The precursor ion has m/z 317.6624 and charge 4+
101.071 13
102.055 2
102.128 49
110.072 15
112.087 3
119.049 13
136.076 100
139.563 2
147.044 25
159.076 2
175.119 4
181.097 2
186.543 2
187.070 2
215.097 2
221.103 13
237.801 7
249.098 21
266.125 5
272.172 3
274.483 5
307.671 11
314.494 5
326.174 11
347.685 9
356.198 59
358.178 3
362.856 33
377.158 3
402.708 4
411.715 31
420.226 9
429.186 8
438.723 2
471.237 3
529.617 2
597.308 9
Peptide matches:
1. YQHQPGERPR, very strong
Elemental formula: C54H82N20O16 | Intensity explained: 62% | Cleavages seen: 6 of 9 | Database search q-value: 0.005 | Protein match: MAGUK p55 subfamily member 3 (Mpp3, O88910) | Location: 377-386 | Precursor neutral mass: 1266.620 Da | Order not shown by the fragments: Y1-Q2, G6-R8
Peak assignments: imm(Q) 101.07; imm(E) 102.06; imm(H) 110.07; imm(R-NH3) 112.09; imm(Y) 136.08; internal-GE-CO 159.08; y1 175.12; internal-GE 187.07; b3++ 215.10; y6+++ 237.80; internal-QH 266.13; y2 272.17; y5++ 307.67; y8+++ 326.17; y6-NH3++ 347.69; y6++ 356.20; y7-NH3++ 411.72; y7++ 420.23; b3 429.19; y5-NH3 597.31

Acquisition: Organism of origin: Mus musculus. Sample conditions: material: brain. Digested with trypsin. What were the spectra measured on? Q Exactive.